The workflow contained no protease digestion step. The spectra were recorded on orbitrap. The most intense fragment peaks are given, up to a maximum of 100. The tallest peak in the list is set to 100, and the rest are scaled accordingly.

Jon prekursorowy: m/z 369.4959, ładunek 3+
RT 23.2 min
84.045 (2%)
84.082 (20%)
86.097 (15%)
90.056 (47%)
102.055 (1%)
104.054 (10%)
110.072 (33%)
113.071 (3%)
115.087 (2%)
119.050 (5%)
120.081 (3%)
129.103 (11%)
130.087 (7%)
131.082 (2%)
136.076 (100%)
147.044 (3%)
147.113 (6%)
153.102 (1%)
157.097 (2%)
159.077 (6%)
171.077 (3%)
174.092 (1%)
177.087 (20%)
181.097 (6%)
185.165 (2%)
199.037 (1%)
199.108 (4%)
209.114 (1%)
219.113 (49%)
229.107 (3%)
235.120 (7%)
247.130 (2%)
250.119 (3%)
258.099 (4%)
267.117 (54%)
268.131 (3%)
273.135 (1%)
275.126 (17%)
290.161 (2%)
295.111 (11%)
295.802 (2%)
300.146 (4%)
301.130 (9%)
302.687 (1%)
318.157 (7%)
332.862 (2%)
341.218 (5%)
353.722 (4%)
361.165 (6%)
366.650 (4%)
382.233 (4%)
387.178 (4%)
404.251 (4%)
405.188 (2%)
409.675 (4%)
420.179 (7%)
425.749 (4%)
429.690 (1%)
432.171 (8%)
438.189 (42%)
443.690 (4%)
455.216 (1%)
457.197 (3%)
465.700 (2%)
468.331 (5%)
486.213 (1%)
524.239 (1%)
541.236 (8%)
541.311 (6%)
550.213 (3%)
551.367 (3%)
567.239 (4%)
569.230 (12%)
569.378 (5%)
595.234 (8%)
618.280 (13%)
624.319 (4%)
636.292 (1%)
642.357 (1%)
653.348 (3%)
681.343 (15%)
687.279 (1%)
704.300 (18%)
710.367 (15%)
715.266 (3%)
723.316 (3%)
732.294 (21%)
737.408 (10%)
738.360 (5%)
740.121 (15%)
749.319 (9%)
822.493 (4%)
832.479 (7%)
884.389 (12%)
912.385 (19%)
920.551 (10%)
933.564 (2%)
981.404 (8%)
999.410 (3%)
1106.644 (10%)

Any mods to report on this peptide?
No reportable modification.

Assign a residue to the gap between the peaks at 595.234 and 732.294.
Here the gap is 137.060, a match for histidine (H) with its residue mass of 137.059.

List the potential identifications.
1) YMYHHPTSA	98%

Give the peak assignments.
y1 (90.056), immonium M (104.054), immonium H (110.072), immonium Y (136.076), y2-H2O (159.077), y2 (177.087), a2 (267.117), b2 (295.111), b5++ (366.650), int MYH (432.171), int YHH (438.189), b7++ (465.700), a4 (567.239), int MYHH (569.230), b4 (595.234), a5 (704.300), b5 (732.294), b7-H2O (912.385), b8-H2O (999.410)

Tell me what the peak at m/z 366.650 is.
The peak at m/z 366.650 is the ion b5++, which here means the first 5 residues (YMYHH), charge 2+.

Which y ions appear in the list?
y1 and y2.

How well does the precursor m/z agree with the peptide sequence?
Calculated m/z: 369.4956; error: +0.7 ppm.